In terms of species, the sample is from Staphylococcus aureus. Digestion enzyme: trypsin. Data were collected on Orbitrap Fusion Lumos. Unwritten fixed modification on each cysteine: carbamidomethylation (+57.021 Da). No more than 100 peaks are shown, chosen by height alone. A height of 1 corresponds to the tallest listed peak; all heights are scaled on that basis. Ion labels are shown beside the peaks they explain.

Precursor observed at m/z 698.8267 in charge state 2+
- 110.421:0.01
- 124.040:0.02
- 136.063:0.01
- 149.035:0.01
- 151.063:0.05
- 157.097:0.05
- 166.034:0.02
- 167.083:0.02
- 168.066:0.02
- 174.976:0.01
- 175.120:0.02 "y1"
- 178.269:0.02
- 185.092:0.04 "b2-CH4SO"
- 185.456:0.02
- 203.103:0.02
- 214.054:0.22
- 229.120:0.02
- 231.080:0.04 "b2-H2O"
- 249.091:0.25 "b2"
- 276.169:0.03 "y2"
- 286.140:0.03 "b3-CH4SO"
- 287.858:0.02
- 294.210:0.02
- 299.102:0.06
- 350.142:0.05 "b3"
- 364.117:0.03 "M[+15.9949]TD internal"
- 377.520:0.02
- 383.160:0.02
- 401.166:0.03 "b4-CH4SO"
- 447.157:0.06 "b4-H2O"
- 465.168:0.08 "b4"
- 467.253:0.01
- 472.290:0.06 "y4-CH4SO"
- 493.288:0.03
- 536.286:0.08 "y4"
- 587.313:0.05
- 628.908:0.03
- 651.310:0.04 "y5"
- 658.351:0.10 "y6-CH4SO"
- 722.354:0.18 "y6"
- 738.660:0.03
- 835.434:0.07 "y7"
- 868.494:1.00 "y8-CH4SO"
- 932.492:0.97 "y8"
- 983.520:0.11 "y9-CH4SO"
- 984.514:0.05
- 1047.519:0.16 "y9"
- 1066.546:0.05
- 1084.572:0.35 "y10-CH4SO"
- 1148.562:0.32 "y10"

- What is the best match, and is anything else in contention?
  TM[+15.9949]TDPIADM[+15.9949]LTR 0.99

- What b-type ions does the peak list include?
  b2, b3 and b4.

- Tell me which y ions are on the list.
  y1, y2, y4, y5, y6, y7, y8, y9 and y10.

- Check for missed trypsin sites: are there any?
  Missed cleavages: none.